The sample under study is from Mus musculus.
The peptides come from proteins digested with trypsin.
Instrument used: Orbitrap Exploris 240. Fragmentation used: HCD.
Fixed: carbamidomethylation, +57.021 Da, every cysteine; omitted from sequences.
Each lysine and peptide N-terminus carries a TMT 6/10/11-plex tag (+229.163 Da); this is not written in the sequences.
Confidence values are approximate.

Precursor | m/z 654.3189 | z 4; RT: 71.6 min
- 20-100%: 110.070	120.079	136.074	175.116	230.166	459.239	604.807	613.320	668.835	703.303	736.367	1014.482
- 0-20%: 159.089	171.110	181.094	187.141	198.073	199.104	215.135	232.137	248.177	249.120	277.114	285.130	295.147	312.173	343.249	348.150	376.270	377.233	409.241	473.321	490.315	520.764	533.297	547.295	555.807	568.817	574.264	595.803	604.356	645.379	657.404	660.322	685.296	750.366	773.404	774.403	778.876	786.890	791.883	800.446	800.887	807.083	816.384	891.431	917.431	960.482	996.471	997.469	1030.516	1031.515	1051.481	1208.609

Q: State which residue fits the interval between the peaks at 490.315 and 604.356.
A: The match is asparagine (N): gap 114.041, residue mass 114.043.

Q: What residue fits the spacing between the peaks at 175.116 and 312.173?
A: The gap amounts to 137.057; the matching residue is histidine (H) at residue mass 137.059.

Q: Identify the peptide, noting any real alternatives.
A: FLNGRFEDQYTPTIEDFHR, probability 0.99

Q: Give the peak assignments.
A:
175.12	y1
312.17	y2
459.24	y3
574.26	y4
703.30	y5
816.38	y6
917.43	y7
1014.48	y8
377.23	b1
490.32	b2
604.36	b3
409.24	b5++
547.30	b7++
1208.61	b8
604.81	b8++
668.84	b9++
750.37	b10++
800.89	b11++
295.15	y2-NH3
685.30	y5-H2O
996.47	y8-H2O
800.45	b5-NH3
595.80	b8-H2O++
660.32	b9-NH3++
791.88	b11-H2O++
891.43	b13-NH3++
171.11	int(TP-CO)
181.09	int(TP-H2O)
187.14	int(TI-CO)
199.10	int(TP)
215.14	int(TI)
249.12	int(FE-CO)
277.11	int(FE)
285.13	int(FH)
110.07	immonium H
120.08	immonium F
136.07	immonium Y
230.17	whole tag
997.47	y8-H2O M+1

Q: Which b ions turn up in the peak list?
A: b1, b2, b3, b5, b7, b8, b9, b10 and b11.

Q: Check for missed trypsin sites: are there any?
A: 1 missed, following R5.

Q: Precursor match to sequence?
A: Compared with the calculated m/z (654.3276), the error amounts to -13.4 ppm.

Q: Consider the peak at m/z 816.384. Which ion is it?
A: At m/z 816.384: y6, corresponding to the last 6 residues (IEDFHR), charge 1+.